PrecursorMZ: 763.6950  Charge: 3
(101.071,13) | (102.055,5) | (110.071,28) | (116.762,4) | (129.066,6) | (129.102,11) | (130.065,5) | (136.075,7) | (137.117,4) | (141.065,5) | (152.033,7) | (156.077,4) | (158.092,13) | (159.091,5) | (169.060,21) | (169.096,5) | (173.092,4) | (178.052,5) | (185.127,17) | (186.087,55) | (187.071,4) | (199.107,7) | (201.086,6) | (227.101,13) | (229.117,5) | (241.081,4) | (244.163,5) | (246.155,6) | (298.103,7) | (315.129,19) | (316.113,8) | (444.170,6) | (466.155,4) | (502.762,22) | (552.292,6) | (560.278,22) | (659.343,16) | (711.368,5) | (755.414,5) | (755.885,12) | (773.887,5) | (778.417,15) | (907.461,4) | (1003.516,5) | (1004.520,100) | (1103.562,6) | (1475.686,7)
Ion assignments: 185.127 (y1); 778.417 (y8); 907.461 (y9); 1004.520 (y10); 502.762 (y10^2); 552.292 (y11^2); 773.887 (y16^2); 186.087 (b2); 315.129 (b3); 169.060 (b2-17); 298.103 (b3-17); 158.092 (a2); 129.066 (internal AG); 173.092 (internal EA-28); 187.071 (internal AD); 199.107 (internal PE-28); 201.086 (internal EA); 227.101 (internal PE); 229.117 (internal DL); 316.113 (internal EAD); 444.170 (internal QEAD); 101.071 (imm Q); 102.055 (imm E)
Best candidate: GQEADLEAGGEEVPEANGSAGK[Label:13C(6)15N(2)]R[Label:13C(6)15N(4)]
Match confidence: good
Mods: a heavy SILAC label on K22 and a heavy SILAC label on R23
Elemental formula: C79[13C]12H147N23[15N]6O39
Mass error: -0.2 ppm
Intensity explained: 66%
Source protein: Cell growth-regulating nucleolar protein (LYAR, Q9NX58)
Residues: 226-248
Taxon: Homo sapiens
Measured neutral mass: 2288.063 Da
Order not fixed by the main ion series: G1-Q2, A4-E7, A8-E12, A16-K22

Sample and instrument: The sample is from Homo sapiens. Sample conditions: strain: HEK293T; material: nuclear extract pull-down; extract: mononucleosome pull-down, in-gel digest; bait: H2AK119ub1 mononucleosome and unmodified H2A mononucleosome mixed. Digest: trypsin. Instrument used: Q Exactive. Fragmentation used: HCD.